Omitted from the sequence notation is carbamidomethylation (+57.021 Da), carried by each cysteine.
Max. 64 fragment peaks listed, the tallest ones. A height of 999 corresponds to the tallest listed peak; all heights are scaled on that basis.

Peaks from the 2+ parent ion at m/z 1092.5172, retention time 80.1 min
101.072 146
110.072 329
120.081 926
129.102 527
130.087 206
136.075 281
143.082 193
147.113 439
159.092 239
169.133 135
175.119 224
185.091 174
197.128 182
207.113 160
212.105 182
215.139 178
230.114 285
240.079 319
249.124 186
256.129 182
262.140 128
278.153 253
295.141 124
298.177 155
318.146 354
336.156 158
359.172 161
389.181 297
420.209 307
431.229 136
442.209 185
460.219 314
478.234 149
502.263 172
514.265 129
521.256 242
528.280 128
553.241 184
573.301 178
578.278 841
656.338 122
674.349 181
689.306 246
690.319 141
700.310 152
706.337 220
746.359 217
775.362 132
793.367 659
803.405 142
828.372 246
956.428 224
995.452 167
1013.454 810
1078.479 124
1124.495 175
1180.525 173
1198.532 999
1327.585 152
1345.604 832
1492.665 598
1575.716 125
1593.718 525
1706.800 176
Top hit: AASFTLTFFGQGYSQGTGTDK (confident)
Chemical formula: C98H142N24O33
Calculated mass: 2183.0171 Da
Explained intensity: 73%
Bonds covered: 16 of 20
Species: Homo sapiens
Stretches of unproven order: F4-T5, G10-Q11, G18-T19
Annotation: Q immonium = 101.072 | F immonium = 120.081 | y1-H2O = 129.102 | y1-NH3 = 130.087 | Y immonium = 136.075 | b2 = 143.082 | y1 = 147.113 | internal-TL-H2O = 197.128 | b3-H2O = 212.105 | internal-TL = 215.139 | b3 = 230.114 | internal-FT = 249.124 | y2 = 262.140 | internal-SFT-H2O = 318.146 | internal-SFT = 336.156 | b4-H2O = 359.172 | y4 = 420.209 | b5-H2O = 460.219 | b5 = 478.234 | y5 = 521.256 | b6-H2O = 573.301 | y6 = 578.278 | b7-H2O = 674.349 | y7-NH3 = 689.306 | y7 = 706.337 | y8-H2O = 775.362 | y8 = 793.367 | y9 = 956.428 | y10 = 1013.454 | y11-NH3 = 1124.495 | y12-H2O = 1180.525 | y12 = 1198.532 | y13-H2O = 1327.585 | y13 = 1345.604 | y14 = 1492.665 | y15-H2O = 1575.716 | y15 = 1593.718 | y16 = 1706.800

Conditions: The sample material stems from Homo sapiens. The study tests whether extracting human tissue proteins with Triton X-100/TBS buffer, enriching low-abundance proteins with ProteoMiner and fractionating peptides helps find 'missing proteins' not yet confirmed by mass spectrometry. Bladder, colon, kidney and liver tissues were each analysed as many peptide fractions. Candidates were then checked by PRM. Sample details: material: liver tissue; method: LC-MS/MS, Q Exactive HF. Fragment ions were generated by HCD.